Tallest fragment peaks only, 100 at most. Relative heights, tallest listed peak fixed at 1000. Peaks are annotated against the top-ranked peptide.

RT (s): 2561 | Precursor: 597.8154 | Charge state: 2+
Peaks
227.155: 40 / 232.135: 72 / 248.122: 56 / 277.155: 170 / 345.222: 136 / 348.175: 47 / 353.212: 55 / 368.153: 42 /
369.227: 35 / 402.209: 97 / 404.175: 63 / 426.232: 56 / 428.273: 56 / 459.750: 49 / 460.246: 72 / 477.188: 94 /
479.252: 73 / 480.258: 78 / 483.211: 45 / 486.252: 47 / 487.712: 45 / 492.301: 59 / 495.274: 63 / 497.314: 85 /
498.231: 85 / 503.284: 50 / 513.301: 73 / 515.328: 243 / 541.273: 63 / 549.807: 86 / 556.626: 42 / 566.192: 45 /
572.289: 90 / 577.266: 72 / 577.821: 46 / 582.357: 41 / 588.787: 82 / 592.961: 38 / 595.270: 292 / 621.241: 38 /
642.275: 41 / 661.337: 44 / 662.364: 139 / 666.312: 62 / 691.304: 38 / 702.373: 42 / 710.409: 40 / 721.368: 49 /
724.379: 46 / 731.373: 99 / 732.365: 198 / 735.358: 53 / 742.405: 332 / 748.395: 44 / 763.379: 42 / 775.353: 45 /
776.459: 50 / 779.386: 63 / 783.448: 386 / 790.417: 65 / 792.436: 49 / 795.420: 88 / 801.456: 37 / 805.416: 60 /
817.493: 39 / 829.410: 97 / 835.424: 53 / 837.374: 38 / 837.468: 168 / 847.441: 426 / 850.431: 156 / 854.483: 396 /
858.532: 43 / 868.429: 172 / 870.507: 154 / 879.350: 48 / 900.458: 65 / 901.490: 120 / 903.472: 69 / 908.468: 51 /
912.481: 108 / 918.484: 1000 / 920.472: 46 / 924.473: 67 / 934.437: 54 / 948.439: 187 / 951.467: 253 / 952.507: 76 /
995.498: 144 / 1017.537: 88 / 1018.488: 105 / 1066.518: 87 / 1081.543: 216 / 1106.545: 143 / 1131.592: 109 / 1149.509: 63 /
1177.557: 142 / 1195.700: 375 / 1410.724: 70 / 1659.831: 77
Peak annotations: 277.155 -> b2, 345.222 -> y3, 459.750 -> y9 2+, 515.328 -> y5, 541.273 -> y10 2+, 662.364 -> y6, 783.448 -> y8-CH4SO, 790.417 -> y7, 847.441 -> y8, 854.483 -> y9-CH4SO, 918.484 -> y9, 1081.543 -> y10
Proposed sequence: IYAGQM[Oxidation]AVLGR - 99%
Modifications: oxidation on M6 | Formula: C52H87N15O15S | Theoretical neutral mass: 1193.6227 Da | Bond coverage: 7 of 10 | Source protein: NADPH-dependent 3-demethoxyubiquinone 3-hydroxylase, mitochondrial (COQ7, Q99807) | Neutral mass: 1193.616 Da | Order not fixed by the main ion series: A7-V8, L9-R11

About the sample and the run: This sample is of Homo sapiens origin. The sample: material: esophageal biopsy. Enzyme used for proteolysis: trypsin. Data acquired on timsTOF Pro 2.